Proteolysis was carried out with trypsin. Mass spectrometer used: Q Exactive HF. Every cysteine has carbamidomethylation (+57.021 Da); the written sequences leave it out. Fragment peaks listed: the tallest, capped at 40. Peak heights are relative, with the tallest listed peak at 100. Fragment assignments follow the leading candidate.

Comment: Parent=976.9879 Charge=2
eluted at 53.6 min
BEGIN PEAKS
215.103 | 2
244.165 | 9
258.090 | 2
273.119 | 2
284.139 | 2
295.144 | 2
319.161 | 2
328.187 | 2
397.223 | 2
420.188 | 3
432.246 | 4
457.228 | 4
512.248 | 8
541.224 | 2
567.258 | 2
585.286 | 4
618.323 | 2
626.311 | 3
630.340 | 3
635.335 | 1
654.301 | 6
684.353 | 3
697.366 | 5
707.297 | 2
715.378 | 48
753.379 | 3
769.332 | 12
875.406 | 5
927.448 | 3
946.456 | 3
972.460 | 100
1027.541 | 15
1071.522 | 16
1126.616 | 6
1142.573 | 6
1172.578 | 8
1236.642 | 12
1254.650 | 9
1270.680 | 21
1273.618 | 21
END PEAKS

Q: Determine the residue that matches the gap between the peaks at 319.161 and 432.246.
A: The step is 113.085; leucine or isoleucine (L/I) has residue mass 113.084 and matches it.

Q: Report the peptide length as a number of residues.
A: Residues: 17.

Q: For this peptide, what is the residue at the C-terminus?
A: Lysine (K)

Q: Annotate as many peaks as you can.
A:
319.161  y(3) +DGK
432.246  y(4) +L
618.323  y(5) +W
715.378  y(6) +P
1273.618  y(11)
273.119  b(3) +GSQ
420.188  b(4) +F
567.258  b(5) +F
697.366  y(6)-H2O
397.223  int(PWL)
512.248  int(PWLD)

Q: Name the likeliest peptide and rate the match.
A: GSQFFICTVPTPWLDGK, 98%

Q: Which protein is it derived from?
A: Peptidyl-prolyl cis-trans isomerase (PPAR00522_LOCUS15291, A0A7S0V5V1, Polytomella parva), residues 117 to 133.

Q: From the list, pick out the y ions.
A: y3, y4, y5, y6 and y11.